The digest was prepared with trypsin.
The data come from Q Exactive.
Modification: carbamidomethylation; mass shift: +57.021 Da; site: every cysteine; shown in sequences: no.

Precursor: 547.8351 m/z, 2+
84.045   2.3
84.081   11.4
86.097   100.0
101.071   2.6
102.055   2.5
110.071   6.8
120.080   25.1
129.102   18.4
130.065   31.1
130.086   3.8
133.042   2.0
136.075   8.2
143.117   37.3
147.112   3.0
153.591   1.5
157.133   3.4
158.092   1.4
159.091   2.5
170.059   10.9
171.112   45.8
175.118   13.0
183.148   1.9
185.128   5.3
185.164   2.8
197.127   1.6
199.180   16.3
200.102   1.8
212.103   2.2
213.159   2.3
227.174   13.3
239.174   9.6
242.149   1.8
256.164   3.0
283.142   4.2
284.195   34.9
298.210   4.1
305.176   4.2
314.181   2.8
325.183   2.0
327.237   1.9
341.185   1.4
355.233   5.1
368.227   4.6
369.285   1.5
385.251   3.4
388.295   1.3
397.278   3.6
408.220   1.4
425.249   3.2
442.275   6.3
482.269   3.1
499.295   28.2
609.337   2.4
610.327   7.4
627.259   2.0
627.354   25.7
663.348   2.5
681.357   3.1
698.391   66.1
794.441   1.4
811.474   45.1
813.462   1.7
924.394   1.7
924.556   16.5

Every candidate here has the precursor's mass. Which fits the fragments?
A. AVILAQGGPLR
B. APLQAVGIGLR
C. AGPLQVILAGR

Answer: A

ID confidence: high, 99%
Interpreted peaks: Imm-Q-NH3 (84.045) | Imm-L/I (86.097) | Imm-Q (101.071) | a2 (143.117) | internal LA-CO (157.133) | y1-NH3 (158.092) | b2 (171.112) | y1 (175.118) | internal LA (185.128) | internal VI-CO (185.164) | internal IL-CO (199.180) | internal AQ (200.102) | internal GGP (212.103) | internal VI (213.159) | internal IL (227.174) | b3 (284.195) | internal ILA (298.210) | y6++ (314.181) | internal GGPL (325.183) | y7-NH3++ (341.185) | y3-NH3 (368.227) | a4 (369.285) | y3 (385.251) | b4 (397.278) | y4-NH3 (425.249) | y4 (442.275) | y5-NH3 (482.269) | y5 (499.295) | y6-NH3 (610.327) | y6 (627.354) | y7 (698.391) | y8-NH3 (794.441) | y8 (811.474) | y9 (924.556)